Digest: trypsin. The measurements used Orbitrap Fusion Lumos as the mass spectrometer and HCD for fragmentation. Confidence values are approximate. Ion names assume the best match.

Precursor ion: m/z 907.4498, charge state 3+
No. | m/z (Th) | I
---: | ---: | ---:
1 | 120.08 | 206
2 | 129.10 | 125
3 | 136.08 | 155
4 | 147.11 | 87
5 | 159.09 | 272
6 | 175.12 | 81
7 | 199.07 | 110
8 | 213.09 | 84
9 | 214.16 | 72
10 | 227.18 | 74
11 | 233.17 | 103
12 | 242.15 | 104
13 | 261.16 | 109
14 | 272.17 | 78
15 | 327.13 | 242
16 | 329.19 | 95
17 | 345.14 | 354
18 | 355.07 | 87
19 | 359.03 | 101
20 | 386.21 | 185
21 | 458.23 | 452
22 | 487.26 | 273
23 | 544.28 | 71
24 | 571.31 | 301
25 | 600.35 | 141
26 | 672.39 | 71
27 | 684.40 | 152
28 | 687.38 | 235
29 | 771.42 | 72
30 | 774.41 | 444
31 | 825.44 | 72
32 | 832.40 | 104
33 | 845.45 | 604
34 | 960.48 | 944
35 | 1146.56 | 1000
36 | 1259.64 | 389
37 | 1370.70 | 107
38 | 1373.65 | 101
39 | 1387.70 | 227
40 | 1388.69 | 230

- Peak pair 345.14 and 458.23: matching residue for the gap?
  Here the gap is 113.09, a match for leucine or isoleucine (L/I) with its residue mass of 113.08.

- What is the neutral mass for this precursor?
  It comes to 2719.328 Da, via (m/z − 1.00728) × 3.

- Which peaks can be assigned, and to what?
  y1 +R = 175.12 | y2 +P = 272.17 | y3 +G = 329.19 | y4 +G = 386.21 | y5 +T = 487.26 | y6 +I = 600.35 | y7 +S = 687.38 | y8 +S = 774.41 | y9 +A = 845.45 | y10 +D = 960.48 | y11 +W = 1146.56 | y12 +L = 1259.64 | y13 +Q = 1387.70 | b3 +DTQ = 345.14 | b4 +L = 458.23 | b5 +L = 571.31 | b6 +L = 684.40 | b7 +S = 771.42 | b2-H2O = 199.07 | b3-H2O = 327.13 | QL-CO internal = 214.16 | LL internal = 227.18 | QL internal = 242.15 | W immonium = 159.09 | y13 13C = 1388.69

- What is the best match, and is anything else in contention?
  #1 DTQLLLSSSSSDVQLWDASSITGGPR | 99%

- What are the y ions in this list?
  y1, y2, y3, y4, y5, y6, y7, y8, y9, y10, y11, y12 and y13.